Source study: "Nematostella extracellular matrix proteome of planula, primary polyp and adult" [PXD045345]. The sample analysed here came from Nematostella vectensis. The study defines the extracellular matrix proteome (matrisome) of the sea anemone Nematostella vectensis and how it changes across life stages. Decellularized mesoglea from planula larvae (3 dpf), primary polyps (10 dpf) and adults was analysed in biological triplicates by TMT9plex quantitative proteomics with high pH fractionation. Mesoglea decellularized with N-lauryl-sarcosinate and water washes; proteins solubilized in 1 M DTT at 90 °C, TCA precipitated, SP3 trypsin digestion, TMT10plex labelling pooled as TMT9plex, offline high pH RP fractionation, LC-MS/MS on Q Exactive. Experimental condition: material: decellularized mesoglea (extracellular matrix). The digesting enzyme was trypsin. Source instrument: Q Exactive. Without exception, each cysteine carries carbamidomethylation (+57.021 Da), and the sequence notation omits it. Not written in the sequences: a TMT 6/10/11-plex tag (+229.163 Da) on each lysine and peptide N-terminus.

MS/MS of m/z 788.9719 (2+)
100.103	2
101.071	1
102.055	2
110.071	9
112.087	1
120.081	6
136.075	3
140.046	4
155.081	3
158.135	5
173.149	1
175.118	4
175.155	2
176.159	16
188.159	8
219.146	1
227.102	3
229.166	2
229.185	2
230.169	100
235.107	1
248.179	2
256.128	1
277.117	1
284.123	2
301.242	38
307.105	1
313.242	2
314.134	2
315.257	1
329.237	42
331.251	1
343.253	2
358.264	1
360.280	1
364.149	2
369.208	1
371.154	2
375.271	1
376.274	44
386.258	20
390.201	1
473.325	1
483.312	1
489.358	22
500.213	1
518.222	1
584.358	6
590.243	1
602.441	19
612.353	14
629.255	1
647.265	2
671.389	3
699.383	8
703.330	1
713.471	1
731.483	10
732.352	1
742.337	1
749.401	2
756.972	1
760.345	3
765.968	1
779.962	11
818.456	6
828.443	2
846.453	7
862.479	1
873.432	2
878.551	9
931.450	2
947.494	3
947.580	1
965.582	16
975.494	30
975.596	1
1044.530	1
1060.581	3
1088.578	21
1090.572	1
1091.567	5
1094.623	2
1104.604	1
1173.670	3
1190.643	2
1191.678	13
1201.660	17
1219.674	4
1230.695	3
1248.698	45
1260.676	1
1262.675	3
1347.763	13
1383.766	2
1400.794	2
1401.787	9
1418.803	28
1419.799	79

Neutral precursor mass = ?
1575.929 Da, obtained as 2 × (m/z − 1.00728).

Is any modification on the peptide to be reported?
No modification to report.

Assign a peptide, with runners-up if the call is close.
VGPESFELLK, 99%

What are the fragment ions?
y(1) (376.274), y(2) (489.358), y(3) (602.441), y(4) (731.483), y(5) (878.551), y(6) (965.582), y(7) (1094.623), y(8) (1191.678), y(9) (1248.698), b(1) (329.237), b(2) (386.258), b(3) (483.312), b(4) (612.353), b(5) (699.383), b(6) (846.453), b(7) (975.494), b(8) (1088.578), b(9) (1201.660), y(4)-H2O (713.471), y(6)-H2O (947.580), y(8)-H2O (1173.670), y(9)-H2O (1230.695), b(6)-H2O (828.443), a(1) (301.242), a(2) (358.264), a(4) (584.358), a(5) (671.389), a(6) (818.456), a(7) (947.494), a(8) (1060.581), prec-H2O++ (779.962), GP internal (155.081), PE internal (227.102), SF internal (235.107), FE internal (277.117), GPE internal (284.123), PES internal (314.134), ESF internal (364.149), GPES internal (371.154), FEL internal (390.201), PESFE internal (590.243), PESFEL internal (703.330), immonium E (102.055), immonium F (120.081), intact tag (230.169)

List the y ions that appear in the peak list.
y1, y2, y3, y4, y5, y6, y7, y8 and y9.